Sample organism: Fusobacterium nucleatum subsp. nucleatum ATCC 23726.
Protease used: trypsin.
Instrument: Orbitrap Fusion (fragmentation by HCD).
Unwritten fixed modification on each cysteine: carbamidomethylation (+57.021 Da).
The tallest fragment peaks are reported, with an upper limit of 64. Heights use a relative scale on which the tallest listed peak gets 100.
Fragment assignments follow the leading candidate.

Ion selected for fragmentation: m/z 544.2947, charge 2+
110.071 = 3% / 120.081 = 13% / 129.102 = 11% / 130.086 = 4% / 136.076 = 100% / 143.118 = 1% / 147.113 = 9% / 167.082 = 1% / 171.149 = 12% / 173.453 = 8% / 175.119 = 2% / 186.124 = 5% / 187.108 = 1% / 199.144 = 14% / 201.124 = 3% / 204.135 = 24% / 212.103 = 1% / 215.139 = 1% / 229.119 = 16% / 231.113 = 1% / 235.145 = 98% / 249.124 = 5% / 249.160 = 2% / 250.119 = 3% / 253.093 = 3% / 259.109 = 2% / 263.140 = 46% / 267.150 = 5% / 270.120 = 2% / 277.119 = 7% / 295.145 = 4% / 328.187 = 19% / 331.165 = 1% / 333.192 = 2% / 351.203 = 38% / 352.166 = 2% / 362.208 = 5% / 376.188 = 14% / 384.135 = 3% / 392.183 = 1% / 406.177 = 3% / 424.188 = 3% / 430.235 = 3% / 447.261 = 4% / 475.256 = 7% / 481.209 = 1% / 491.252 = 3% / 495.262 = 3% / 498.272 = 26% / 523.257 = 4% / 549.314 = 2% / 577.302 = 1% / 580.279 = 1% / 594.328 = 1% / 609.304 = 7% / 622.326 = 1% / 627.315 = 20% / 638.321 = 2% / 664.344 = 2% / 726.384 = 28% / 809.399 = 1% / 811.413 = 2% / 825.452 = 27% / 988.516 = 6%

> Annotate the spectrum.
136.076	imm. Y
235.145	a2
263.140	b2
351.203	y3
726.384	y6
825.452	y7
498.272	y4
204.135	y2
627.315	y5
328.187	VVE internal
229.119	VE internal
199.144	VV internal
376.188	VEF internal
120.081	imm. F
171.149	VV-28 internal
129.102	y1-18
147.113	y1
277.119	EF internal
475.256	VVEF internal
609.304	y5-18
988.516	y8
362.208	b3
186.124	y2-18
267.150	FF-28 internal
249.124	EF-28 internal
130.086	y1-17
295.145	FF internal
523.257	VEFF internal
201.124	VE-28 internal
491.252	YVVE internal
424.188	EFF internal
406.177	EFF-18 internal
259.109	EF-18 internal
352.166	FFG internal
333.192	y3-18
187.108	y2-17
481.209	EFFG internal

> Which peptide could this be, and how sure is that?
VYVVEFFGK
Chance of being right: 0.99
Competing matches: none

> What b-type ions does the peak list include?
b2 and b3.

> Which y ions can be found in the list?
y1, y2, y3, y4, y5, y6, y7 and y8.